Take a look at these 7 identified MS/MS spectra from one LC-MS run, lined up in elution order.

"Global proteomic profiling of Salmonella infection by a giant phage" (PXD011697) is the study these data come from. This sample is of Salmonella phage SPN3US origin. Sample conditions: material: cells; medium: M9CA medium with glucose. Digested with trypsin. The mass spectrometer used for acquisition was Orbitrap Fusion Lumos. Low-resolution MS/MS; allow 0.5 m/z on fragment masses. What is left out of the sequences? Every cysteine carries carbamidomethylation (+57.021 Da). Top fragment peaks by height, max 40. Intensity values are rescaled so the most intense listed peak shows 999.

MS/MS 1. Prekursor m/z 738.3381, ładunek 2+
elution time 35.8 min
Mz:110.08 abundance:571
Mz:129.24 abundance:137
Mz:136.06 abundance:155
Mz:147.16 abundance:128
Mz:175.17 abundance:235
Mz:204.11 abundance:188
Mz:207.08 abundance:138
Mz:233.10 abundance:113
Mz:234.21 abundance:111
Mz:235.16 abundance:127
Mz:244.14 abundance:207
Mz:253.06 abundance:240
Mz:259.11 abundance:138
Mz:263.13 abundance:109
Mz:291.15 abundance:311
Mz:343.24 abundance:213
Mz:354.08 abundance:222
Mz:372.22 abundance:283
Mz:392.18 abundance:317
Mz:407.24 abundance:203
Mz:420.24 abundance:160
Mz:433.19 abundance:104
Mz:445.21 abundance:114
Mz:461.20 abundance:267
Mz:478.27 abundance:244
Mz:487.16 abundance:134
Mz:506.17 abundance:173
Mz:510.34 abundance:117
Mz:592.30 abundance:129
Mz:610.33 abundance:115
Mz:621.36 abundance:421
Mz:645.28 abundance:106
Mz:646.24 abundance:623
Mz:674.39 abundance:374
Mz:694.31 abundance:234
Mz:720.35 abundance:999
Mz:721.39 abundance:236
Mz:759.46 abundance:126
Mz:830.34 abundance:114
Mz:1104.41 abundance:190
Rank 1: AYHDETLPQ[Deamidated]ESGK (near certain)
Mods: deamidation on Q9
Formula: C63H94N16O25
Calculated mass: 1474.6576 Da
Identified fragments:
ion	m/z
imm H	110.08
imm Y	136.06
y1	147.16
y2	204.11
a2	207.08
b2	235.16
y3	291.15
b3-H2O	354.08
b3	372.22
y4	420.24
b4	487.16
y11^2	621.36
y6	646.24
y7	759.46
b7	830.34
y10	1104.41

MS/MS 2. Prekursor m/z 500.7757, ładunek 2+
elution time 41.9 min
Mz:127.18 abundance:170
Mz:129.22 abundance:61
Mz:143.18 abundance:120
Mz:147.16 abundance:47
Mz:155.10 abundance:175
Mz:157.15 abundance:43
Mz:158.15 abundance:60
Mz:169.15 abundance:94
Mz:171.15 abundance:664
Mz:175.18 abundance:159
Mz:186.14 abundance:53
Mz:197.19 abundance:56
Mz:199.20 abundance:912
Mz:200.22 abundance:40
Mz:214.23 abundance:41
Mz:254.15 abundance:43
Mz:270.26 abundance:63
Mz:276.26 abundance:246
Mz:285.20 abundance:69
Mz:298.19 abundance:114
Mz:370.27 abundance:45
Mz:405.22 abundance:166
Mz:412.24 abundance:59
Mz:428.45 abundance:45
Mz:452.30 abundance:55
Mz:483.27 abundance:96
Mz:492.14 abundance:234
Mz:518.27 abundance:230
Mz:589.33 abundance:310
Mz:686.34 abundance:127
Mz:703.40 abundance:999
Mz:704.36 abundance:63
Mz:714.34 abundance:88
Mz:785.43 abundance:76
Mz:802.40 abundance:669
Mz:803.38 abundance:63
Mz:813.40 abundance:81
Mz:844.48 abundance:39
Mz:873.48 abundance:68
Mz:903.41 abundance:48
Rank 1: [Delta:H(2)C(2)]-TAVNAIETR (very likely)
Mods: an acetaldehyde adduct on the N-terminus
Calculated mass: 999.5349 Da
Identified fragments:
ion	m/z
y1-H2O	157.15
y1-NH3	158.15
a2	171.15
y1	175.18
b2	199.20
a3	270.26
y2	276.26
b3	298.19
y3	405.22
b4	412.24
b5	483.27
y4	518.27
y5	589.33
y6-NH3	686.34
y6	703.40
y6 iso1	704.36
y7-NH3	785.43
y7	802.40
y7 iso1	803.38
y8	873.48

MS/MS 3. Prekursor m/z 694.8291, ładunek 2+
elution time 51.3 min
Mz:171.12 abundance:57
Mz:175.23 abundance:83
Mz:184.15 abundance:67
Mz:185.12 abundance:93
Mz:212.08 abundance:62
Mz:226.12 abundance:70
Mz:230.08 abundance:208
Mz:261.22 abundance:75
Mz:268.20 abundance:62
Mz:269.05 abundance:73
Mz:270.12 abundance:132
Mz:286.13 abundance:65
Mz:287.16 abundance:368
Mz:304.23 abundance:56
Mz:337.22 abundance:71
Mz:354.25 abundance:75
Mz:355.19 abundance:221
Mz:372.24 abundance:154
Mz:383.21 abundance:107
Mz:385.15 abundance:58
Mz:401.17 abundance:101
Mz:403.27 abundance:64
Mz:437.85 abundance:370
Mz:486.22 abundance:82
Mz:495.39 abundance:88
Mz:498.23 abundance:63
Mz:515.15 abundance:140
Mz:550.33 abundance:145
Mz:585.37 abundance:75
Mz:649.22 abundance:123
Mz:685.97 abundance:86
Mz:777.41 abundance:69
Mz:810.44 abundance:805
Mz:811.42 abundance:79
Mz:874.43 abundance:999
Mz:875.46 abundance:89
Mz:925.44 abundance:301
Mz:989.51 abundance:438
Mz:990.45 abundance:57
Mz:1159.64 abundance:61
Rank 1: NN[Deamidated]GIDPQVM[Oxidation]VER (very likely); else N[Deamidated]NGIDPQVM[Oxidation]VER (long shot)
Mods: deamidation on N2 and oxidation on M9
Formula: C56H93N17O22S
Calculated mass: 1387.6402 Da
Identified fragments for the first candidate:
ion	m/z
y1	175.23
b2-H2O	212.08
b2	230.08
b3-H2O	269.05
b3-NH3	270.12
y2-H2O	286.13
b3	287.16
y2	304.23
a4	372.24
b4-NH3	383.21
y3-H2O	385.15
y3	403.27
y7^2	437.85
y8-H2O^2	486.22
y8^2	495.39
b5-NH3	498.23
b5	515.15
y4	550.33
y5	649.22
prec-H2O^2	685.97
y6	777.41
y7	874.43
y7 iso1	875.46
y8	989.51
y8 iso1	990.45
y10	1159.64

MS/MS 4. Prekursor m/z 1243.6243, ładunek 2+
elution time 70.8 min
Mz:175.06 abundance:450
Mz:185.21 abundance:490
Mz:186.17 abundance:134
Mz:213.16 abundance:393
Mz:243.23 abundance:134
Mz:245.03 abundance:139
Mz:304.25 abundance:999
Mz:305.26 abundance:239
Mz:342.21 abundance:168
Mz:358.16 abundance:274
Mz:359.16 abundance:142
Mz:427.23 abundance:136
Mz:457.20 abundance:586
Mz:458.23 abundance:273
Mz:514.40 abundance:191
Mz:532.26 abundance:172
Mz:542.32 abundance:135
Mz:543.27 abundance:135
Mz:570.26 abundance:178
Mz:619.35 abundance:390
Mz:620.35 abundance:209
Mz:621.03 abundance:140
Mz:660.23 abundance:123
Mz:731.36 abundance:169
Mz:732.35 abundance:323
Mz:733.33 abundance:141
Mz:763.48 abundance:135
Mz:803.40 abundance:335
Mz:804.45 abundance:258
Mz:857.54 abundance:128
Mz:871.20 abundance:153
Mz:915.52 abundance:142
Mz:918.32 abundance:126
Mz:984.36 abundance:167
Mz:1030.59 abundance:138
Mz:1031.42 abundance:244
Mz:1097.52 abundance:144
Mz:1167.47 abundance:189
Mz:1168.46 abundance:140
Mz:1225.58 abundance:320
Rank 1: VIEDISSTDSQAAHNLALSIDER isolated at M+2 (very likely)
Mods: none
Formula: C103H170N30O41
Calculated mass: 2483.2140 Da
Identified fragments:
ion	m/z
y1	175.06
a2	185.21
b2	213.16
y2	304.25
b3	342.21
b4	457.20
y4	532.26
a5	542.32
b5	570.26
y5	619.35
y5 iso1	620.35
y6	732.35
y6 iso1	733.33
y7	803.40
y16^2	871.20
y9	1030.59
y10	1167.47
y10 iso1	1168.46

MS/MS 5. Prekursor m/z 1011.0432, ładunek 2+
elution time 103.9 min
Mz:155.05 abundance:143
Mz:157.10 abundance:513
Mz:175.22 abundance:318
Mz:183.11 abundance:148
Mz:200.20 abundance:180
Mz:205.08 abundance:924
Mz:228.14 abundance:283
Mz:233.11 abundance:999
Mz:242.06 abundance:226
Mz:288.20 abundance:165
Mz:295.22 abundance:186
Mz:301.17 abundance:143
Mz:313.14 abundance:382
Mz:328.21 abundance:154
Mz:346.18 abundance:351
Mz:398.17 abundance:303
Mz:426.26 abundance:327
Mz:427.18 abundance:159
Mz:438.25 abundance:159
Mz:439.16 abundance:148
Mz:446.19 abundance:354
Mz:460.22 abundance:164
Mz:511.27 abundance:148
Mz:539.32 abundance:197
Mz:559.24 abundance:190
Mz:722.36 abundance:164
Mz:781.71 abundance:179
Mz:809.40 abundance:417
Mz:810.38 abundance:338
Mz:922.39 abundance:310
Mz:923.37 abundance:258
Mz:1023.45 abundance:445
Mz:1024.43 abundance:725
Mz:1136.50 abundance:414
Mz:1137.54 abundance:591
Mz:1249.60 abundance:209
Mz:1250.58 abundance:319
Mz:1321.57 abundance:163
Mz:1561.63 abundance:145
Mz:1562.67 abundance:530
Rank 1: TMLNPGSALLTLSYLGAE[Methyl]R (very likely)
Mods: methylation on E18
Formula: C89H149N23O28S
Calculated mass: 2020.0663 Da
Identified fragments:
ion	m/z
y1-H2O	157.10
y1	175.22
a2	205.08
b2	233.11
y2-NH3	301.17
b3-H2O	328.21
b3	346.18
y4	446.19
b4	460.22
b5-H2O	539.32
y5	559.24
y6	722.36
y15^2	781.71
y7	809.40
y8	922.39
y9	1023.45
y10	1136.50
y11	1249.60
y15	1561.63

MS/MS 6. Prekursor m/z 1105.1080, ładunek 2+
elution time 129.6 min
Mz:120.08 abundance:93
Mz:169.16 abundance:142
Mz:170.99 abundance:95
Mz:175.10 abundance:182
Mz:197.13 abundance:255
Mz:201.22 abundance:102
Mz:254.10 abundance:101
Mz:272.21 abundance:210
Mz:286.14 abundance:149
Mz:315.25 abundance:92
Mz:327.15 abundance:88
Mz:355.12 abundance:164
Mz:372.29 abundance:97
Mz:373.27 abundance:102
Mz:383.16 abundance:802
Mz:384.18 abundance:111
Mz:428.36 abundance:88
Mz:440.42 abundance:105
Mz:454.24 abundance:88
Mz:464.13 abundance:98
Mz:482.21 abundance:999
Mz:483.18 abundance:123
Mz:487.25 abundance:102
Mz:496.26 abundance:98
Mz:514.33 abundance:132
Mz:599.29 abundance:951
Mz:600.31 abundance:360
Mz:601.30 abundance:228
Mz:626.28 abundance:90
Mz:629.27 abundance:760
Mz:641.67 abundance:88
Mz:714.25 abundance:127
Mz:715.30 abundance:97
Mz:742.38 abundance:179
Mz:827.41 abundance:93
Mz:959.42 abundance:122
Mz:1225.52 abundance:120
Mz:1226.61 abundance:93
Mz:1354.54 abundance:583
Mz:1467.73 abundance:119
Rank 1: [Delta:H(2)C(2)]-VAGEVFILPLNAVMESLQPR (very likely)
Mods: an acetaldehyde adduct on the N-terminus
Calculated mass: 2208.1977 Da
Identified fragments:
ion	m/z
imm F	120.08
a2	169.16
y1	175.10
b2	197.13
b3	254.10
y2	272.21
a4	355.12
b4	383.16
b4 iso1	384.18
a5	454.24
b5-H2O	464.13
b5	482.21
b5 iso1	483.18
y4-NH3	496.26
b6	629.27
b7	742.38
a8	827.41
y8	959.42
y12	1354.54
y13	1467.73

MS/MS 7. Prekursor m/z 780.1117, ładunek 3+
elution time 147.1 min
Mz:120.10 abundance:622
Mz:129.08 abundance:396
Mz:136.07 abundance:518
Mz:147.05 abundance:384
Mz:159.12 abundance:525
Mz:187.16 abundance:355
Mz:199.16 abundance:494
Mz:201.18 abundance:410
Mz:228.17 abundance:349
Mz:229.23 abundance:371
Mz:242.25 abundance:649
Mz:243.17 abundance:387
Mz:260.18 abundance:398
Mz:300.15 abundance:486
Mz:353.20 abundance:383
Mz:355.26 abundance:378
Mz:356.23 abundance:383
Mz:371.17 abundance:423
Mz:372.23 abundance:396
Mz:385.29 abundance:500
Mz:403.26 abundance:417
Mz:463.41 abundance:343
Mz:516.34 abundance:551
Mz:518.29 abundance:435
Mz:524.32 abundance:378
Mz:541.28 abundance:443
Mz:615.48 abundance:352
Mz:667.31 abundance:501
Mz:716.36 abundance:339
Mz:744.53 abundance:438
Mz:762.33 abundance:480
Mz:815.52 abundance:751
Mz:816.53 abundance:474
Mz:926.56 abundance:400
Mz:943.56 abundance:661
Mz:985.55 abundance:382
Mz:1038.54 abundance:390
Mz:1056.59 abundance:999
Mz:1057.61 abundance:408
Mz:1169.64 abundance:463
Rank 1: AGTGIDELLDAILLQAEVLE[Methyl]LK (very likely)
Mods: methylation on E20
Formula: C105H180N24O35
Calculated mass: 2337.3043 Da
Identified fragments:
ion	m/z
b2	129.08
y1	147.05
y2	260.18
y3	403.26
y4	516.34
y5	615.48
y6	744.53
b15^2	762.33
y7	815.52
y7 iso1	816.53
y8	943.56
b10	985.55
y9 or b11	1056.59
b12 or y10	1169.64